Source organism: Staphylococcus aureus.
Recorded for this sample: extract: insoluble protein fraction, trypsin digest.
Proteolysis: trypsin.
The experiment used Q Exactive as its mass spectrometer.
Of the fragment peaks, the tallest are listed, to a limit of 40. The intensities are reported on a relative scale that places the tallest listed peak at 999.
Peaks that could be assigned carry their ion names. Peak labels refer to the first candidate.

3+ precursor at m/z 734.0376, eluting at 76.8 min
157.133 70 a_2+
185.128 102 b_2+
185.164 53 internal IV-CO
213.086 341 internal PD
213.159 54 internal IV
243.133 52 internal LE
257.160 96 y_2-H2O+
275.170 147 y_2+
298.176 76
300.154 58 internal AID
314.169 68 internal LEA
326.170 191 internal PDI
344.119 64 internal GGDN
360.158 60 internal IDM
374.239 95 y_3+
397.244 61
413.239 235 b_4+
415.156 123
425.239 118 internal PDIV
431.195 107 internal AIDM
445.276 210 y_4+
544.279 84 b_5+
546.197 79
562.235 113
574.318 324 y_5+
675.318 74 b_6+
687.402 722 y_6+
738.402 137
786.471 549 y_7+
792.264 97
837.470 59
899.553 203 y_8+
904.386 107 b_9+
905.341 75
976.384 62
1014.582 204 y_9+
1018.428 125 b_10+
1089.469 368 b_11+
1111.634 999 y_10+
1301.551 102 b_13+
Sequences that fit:
  LAIDMMGGDNAPDIVLEAVQK [0.99]
Calculated mass: 2199.0915 Da
Mass error: -0.3 ppm
Explained intensity: 87%
Backbone bonds with an ion: 15 of 20
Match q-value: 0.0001
Observed mass: 2199.091 Da
Order taken from the database: L1-A2, I3-D4, G7-D9, Q20-K21